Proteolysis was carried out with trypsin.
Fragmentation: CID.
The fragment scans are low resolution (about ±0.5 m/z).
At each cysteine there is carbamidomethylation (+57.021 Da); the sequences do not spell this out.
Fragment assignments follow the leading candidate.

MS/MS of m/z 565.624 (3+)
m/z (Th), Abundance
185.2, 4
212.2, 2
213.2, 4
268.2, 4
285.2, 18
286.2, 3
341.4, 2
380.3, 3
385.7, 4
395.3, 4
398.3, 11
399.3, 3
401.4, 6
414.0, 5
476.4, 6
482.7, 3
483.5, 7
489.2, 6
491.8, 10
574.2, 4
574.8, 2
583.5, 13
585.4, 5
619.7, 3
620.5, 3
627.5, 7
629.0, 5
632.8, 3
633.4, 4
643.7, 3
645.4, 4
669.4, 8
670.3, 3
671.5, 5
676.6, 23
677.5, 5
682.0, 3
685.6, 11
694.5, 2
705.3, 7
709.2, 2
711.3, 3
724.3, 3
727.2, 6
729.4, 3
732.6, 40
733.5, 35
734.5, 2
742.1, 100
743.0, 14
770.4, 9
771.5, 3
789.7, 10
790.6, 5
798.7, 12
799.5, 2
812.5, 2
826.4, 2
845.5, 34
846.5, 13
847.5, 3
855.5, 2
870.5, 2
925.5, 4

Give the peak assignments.
669.4 (y(5)+) | 770.4 (y(6)+ +T) | 629.0 (y(10)++) | 685.6 (y(11)++ +L) | 742.1 (y(12)++ +L) | 798.7 (y(13)++ +L) | 213.2 (b(2)+ +VL) | 925.5 (b(8)+) | 185.2 (a(2)+) | 676.6 (y(11)-H2O++ or y(11)-NH3++) | 789.7 (y(13)-H2O++ or y(13)-NH3++) | 670.3 (y(5)+ 13C) | 771.5 (y(6)+ 13C)

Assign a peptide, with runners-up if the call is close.
VLLLHDYATNYNMK, 0.99

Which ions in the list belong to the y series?
y5, y6, y10, y11, y12 and y13.

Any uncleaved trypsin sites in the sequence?
Count: 0.